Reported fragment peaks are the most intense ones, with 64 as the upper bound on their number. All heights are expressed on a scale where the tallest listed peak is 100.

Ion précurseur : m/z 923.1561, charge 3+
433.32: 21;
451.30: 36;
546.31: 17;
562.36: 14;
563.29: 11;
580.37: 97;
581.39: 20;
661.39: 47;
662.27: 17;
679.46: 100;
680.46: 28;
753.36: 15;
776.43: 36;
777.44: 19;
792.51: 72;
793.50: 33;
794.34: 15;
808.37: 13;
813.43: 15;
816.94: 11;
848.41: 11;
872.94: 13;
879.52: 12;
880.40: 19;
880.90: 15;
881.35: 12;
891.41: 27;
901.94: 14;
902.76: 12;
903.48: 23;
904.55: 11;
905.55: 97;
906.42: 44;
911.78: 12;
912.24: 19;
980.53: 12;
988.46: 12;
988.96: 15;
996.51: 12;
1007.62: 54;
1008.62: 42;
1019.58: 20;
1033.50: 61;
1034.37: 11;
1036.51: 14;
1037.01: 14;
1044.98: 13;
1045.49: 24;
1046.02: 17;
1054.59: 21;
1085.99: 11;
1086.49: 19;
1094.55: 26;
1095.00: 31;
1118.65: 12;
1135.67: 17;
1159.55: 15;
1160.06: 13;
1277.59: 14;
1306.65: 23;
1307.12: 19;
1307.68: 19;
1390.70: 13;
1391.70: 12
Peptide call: QLDDK[TMTpro]DEEINQQSQLVEK[TMTpro] - near certain
Modifications: a TMTpro tag on K5 and a TMTpro tag on K18 | Theoretical neutral mass: 2766.4533 Da | Share of listed intensity explained: 51% | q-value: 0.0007 | Taxon: Homo sapiens | Neutral mass: 2766.446 Da
Interpreted peaks: 433.32 is y1-H2O; 451.30 is y1; 562.36 is y2-H2O; 580.37 is y2; 581.39 is y2 M+1; 661.39 is y3-H2O; 662.27 is y3-H2O M+1; 679.46 is y3; 680.46 is y3 M+1; 753.36 is b10++; 792.51 is y4; 793.50 is y4 M+1; 816.94 is b11++; 880.90 is b12++; 988.96 is b14++; 1007.62 is y6; 1008.62 is y6 M+1; 1019.58 is b6; 1045.49 is b15++; 1095.00 is b16++; 1118.65 is y7-NH3; 1135.67 is y7; 1159.55 is b17++; 1277.59 is b8; 1390.70 is b9; 1391.70 is b9 M+1

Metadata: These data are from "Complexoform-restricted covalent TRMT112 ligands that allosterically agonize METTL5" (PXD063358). This one is from Homo sapiens. Experimental condition: strain: Ramos; material: cells; extract: streptavidin enrichment of probe-labelled proteins (protein-directed ABPP); method: TMT multiplex, MS3, Orbitrap; multiplexed conditions: DMSO or competitors FWG-1A, FWG-1B, FWG-2A, FWG-2B (50 µM, 3 h) followed by alkyne probes FWG-3A, FWG-3B, FWG-4A, FWG-4B (10 µM, 1 h); fraction: 04. The protease used was trypsin. Fragmentation was carried out by CID. Low-resolution MS/MS; allow 0.5 m/z on fragment masses.